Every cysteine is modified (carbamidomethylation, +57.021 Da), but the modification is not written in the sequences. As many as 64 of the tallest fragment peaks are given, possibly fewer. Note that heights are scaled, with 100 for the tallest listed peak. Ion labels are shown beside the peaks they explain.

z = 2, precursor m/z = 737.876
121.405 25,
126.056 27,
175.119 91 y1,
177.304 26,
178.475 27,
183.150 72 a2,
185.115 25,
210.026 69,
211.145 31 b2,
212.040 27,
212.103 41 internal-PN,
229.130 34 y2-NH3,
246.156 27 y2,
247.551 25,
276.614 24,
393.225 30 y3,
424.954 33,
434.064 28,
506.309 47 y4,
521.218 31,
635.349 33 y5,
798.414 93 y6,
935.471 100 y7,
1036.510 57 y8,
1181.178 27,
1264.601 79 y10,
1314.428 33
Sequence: LPNNTHYELFAR
Certainty: firm, 99%
Theoretical neutral mass: 1473.7365 Da
Share of listed intensity explained: 63%
Bond coverage: 9 of 11
Stretches of unproven order: L1-P2

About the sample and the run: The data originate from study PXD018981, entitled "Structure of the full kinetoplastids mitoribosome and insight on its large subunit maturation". The study covers Leishmania tarentolae and Trypanosoma cruzi cruzi. The proteins underwent trypsin digestion. Tandem mass spectra were obtained on Q Exactive.